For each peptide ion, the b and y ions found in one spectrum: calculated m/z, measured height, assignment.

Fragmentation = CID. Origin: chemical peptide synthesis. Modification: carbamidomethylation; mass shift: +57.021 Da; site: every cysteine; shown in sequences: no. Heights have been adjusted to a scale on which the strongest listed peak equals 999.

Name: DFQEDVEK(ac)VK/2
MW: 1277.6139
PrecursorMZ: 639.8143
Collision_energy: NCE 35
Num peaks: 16
246.181 110 y2+
263.103 140 b2+
391.161 200 b3+
416.287 390 y3+
508.767 999 y8++
520.204 250 b4+
545.329 689 y4+
582.301 80 y9++
644.398 30 y5+
734.299 340 b6+
759.425 559 y6+
863.342 230 b7+
888.467 909 y7+
1016.526 300 y8+
1033.447 230 b8+
1132.516 869 b9+

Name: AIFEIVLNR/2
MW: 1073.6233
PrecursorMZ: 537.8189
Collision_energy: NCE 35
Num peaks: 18
175.119 80 y1+
185.128 150 b2+
251.161 30 y4++
289.162 599 y2+
332.197 120 b3+
372.224 20 y6++
402.246 679 y3+
445.758 999 y7++
461.239 330 b4+
501.314 879 y4+
502.300 290 y8++
574.324 490 b5+
614.398 460 y5+
673.392 529 b6+
743.441 290 y6+
786.476 509 b7+
890.509 669 y7+
900.519 70 b8+

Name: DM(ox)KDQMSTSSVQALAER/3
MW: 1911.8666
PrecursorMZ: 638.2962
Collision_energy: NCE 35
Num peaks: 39
263.070 28 b2+
304.162 169 y2+
344.193 70 y6++
375.199 633 y3+
383.149 42 b6++
393.727 70 y7++
426.665 42 b7++
437.243 28 y8++
477.189 70 b8++
480.759 56 y9++
488.283 436 y4+
506.192 56 b4+
520.705 70 b9++
531.283 127 y10++
559.320 549 y5+
564.221 197 b10++
574.799 98 y11++
613.755 239 b11++
677.784 211 b12++
687.378 999 y6+
704.348 169 y13++
713.303 478 b13++
761.862 211 y14++
765.291 141 b6+
769.845 746 b14++
786.447 225 y7+
805.363 281 b15++
825.909 70 y15++
852.323 98 b7+
869.885 155 b16++
873.479 197 y8+
899.427 14 y16++
953.370 42 b8+
960.511 127 y9+
1040.402 28 b9+
1061.559 42 y10+
1127.434 56 b10+
1148.591 14 y11+
1226.503 42 b11+

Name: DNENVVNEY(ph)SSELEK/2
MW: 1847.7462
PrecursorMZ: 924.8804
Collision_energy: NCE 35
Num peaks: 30
276.155 40 y2+
359.120 50 b3+
389.239 100 y3+
468.192 20 y7++
473.163 70 b4+
518.282 60 y4+
532.713 10 y8++
572.231 370 b5+
589.734 60 y9++
605.314 70 y5+
639.268 50 y10++
671.299 270 b6+
692.346 210 y6+
745.824 80 y12++
785.342 100 b7+
810.345 320 y13++
867.367 140 y14++
914.385 110 b8+
935.376 260 y7+
1064.418 190 y8+
1157.415 130 b9+
1178.461 999 y9+
1244.447 70 b10+
1277.530 969 y10+
1331.479 50 b11+
1376.598 130 y11+
1460.521 120 b12+
1490.641 130 y12+
1573.605 30 b13+
1702.648 60 b14+

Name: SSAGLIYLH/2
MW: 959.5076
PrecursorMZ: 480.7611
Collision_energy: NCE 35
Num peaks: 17
156.077 40 y1+
175.071 120 b2+
246.108 30 b3+
269.161 60 y2+
303.130 70 b4+
329.700 20 y5++
393.729 170 y7++
416.214 410 b5+
432.224 549 y3+
437.245 30 y8++
529.298 240 b6+
545.308 999 y4+
658.392 170 y5+
692.361 40 b7+
715.414 420 y6+
786.451 420 y7+
805.445 20 b8+

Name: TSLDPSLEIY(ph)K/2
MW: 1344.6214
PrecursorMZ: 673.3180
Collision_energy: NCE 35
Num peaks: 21
302.171 20 b3+
373.180 10 y5++
390.142 90 y2+
417.198 340 b4+
465.223 150 y7++
503.227 50 y3+
514.251 20 b5+
522.736 40 y8++
579.278 220 y9++
601.283 20 b6+
622.794 50 y10++
632.269 60 y4+
714.367 40 b7+
745.353 30 y5+
832.385 30 y6+
843.409 40 b8+
929.438 999 y7+
956.494 60 b9+
1044.465 320 y8+
1157.549 110 y9+
1199.523 30 b10+